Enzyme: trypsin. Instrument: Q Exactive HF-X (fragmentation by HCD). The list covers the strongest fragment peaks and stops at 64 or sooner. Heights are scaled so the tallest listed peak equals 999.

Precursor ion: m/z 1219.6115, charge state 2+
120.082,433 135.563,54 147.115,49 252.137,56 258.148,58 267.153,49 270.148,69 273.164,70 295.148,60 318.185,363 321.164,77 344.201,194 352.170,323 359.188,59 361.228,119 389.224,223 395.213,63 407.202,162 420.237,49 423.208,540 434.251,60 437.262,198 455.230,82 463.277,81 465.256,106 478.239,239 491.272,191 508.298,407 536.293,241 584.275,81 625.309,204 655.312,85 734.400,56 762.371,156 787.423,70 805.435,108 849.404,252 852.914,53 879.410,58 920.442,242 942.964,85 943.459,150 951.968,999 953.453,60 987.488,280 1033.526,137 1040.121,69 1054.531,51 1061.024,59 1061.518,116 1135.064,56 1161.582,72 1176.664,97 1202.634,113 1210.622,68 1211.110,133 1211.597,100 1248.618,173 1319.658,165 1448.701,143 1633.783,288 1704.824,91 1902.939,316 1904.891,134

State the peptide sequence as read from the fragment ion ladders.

From precursor m/z 1219.6115 and charge 2+, the neutral mass comes to 2437.208 Da.

Take water plus a proton (19.018) as the start and read the y series from the C-terminus:
y1 147.115: +128.097 = K
y3 407.202: +260.087 = possibly E + M
y4 478.239: +71.037 = A
y5 625.309: +147.070 = F
y6 762.371: +137.062 = H
y7 849.404: +87.033 = S
y8 920.442: +71.038 = A
y9 1033.526: +113.084 = L/I
y10 1161.582: +128.056 = Q
y11 1248.618: +87.036 = S
y12 1319.658: +71.040 = A
y13 1448.701: +129.043 = E
y15 1633.783: +185.082 = possibly A + N, or G + Q
y16 1704.824: +71.041 = A
y18 1902.939: +198.115 = possibly P + T
The gap from the last y ion to the whole peptide (MH+) is 535.28, which corresponds to a stretch of undetermined residues

From a start of one proton (1.007), the b ions read from the N-terminal end:
b ion 318.185: +317.178 = a stretch of undetermined residues
b ion 465.256: +147.071 = F
b ion 536.293: +71.037 = A
b ion 734.400: +198.107 = possibly P + T
b ion 805.435: +71.035 = A

The steps fix {317.178}FA{198.107}A{185.082}EASQLASHFA{260.087}K, where a mass stands for residues that they leave open. Read L as L or I.

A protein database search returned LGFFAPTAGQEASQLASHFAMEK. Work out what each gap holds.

LGF accounts for the 317.178 gap (calc. 317.174).
PT accounts for the 198.107 gap (calc. 198.100).
GQ accounts for the 185.082 gap (calc. 185.080).
ME accounts for the 260.087 gap (calc. 260.083).
Whole peptide: calculated 2437.174 Da, measured 2437.208.

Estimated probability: 0.99
Fragment matches: imm. F (120.082), y1 (147.115), internal-APT-H2O (252.137), y2-H2O (258.148), internal-FF-CO (267.153), internal-APT (270.148), internal-FF (295.148), b3 (318.185), internal-GFF (352.170), y3 (407.202), internal-GFFA (423.208), a4 (437.262), internal-PTAGQ (455.230), b4 (465.256), y4 (478.239), a5 (508.298), b5 (536.293), internal-PTAGQE (584.275), y5 (625.309), b7 (734.400), y6 (762.371), b8-H2O (787.423), b8 (805.435), y7 (849.404), y16++ (852.914), y8 (920.442), y18-H2O++ (942.964), y18-NH3++ (943.459), y18++ (951.968), y19++ (987.488), y9 (1033.526), y20++ (1061.024), y20++ M+1 (1061.518), y10 (1161.582), y11 (1248.618), y12 (1319.658), y13 (1448.701), y15 (1633.783), y16 (1704.824), y18 (1902.939)